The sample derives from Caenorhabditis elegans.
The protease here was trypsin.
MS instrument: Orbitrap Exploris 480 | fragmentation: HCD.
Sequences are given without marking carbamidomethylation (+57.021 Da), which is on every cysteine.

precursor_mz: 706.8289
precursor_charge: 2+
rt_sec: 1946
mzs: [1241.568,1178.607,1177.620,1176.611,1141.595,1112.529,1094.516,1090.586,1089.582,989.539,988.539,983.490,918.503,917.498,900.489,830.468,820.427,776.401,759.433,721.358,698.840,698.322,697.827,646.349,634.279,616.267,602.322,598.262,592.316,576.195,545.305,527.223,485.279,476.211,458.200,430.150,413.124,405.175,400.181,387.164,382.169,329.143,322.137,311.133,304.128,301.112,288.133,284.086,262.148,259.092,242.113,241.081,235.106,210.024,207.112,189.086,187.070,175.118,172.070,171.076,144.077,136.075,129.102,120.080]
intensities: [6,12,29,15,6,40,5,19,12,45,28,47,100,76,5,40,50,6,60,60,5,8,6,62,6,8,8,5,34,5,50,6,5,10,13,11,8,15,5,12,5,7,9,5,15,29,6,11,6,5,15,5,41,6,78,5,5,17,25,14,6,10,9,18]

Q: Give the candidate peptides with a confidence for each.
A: NGEEYVEGNFVR
Probability correct: 99%

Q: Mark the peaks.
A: F immonium 120.080 | Y immonium 136.075 | a2 144.077 | b2 172.070 | y1 175.118 | b3-NH3 284.086 | b3 301.112 | VEGN internal 400.181 | b4-NH3 413.124 | b4 430.150 | b5-NH3 576.195 | y5 592.316 | y6 721.358 | y7 820.427 | y8 983.490 | y9-H2O 1094.516 | y9 1112.529 | y10 1241.568

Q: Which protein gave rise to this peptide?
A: Uncharacterized protein ZC412.3 (ZC412.3, Q23307), residues 185 to 196 (shared; other genes: 1).

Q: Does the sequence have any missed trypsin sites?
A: There are none.